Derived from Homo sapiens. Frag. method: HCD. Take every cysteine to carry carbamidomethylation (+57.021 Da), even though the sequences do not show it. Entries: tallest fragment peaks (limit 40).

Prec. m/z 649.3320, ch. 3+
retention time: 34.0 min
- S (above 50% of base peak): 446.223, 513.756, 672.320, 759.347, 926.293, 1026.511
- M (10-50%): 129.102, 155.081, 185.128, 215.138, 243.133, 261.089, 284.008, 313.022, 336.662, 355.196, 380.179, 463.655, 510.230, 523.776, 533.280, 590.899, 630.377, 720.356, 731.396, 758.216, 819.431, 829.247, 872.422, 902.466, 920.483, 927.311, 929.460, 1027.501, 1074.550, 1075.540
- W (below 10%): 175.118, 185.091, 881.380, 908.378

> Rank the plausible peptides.
SPTSHPLVTPGLSPEPSDK [0.99]

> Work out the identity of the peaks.
129.102 is y1-H2O, 155.081 is internal PG, 185.091 is b2, 336.662 is y6²⁺, 355.196 is internal VTPG, 380.179 is y7²⁺, 446.223 is y4, 510.230 is b5, 513.756 is y10²⁺, 672.320 is y6, 720.356 is b7, 759.347 is y7, 819.431 is b8, 872.422 is y8, 902.466 is b9-H2O, 920.483 is b9, 929.460 is y9, 1026.511 is y10, 1074.550 is b11

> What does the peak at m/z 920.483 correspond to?
m/z 920.483 = b9; the first 9 residues (SPTSHPLVT), charge 1+.